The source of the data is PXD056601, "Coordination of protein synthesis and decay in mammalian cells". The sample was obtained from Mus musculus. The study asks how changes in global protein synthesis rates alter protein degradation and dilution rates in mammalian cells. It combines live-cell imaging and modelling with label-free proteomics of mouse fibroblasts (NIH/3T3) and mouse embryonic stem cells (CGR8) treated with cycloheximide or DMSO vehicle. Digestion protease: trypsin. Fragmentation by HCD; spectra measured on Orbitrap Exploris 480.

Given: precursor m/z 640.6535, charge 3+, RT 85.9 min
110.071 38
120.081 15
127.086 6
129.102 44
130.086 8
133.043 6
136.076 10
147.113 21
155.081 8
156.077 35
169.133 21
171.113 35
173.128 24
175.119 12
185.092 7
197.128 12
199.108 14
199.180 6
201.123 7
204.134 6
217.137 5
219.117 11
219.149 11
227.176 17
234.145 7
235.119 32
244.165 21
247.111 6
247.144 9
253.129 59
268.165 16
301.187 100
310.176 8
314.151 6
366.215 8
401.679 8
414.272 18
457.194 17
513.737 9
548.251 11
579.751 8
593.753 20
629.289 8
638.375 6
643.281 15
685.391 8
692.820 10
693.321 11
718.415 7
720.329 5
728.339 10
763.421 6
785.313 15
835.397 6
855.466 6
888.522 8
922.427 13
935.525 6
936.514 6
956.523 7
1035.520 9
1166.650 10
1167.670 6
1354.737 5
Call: KTC(cam)EEHQLC(cam)VVAVLPH
Confidence: 99%
Elemental formula: C82H134N24O25S2
Monoisotopic mass: 1918.9393 Da
Mass error: -0.3 ppm
Explained intensity: 29%
Bond coverage: 9 of 15
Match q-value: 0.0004
Source protein: Protein disulfide-isomerase A6 (Pdia6, Q922R8)
Position in protein: 289-304
Taxon: Mus musculus
Observed mass: 1918.939 Da
Ions assigned:
156.08  y1+ +H
253.13  y2+ +P
366.22  y3+ +L
457.19  b7++
513.74  b8++ +L
593.75  b9++ +C(cam)
643.28  b10++ +V
692.82  b11++ +V
728.34  b12++ +A
235.12  y2-H2O+
110.07  imm H
133.04  imm C(cam)
693.32  b11++ iso1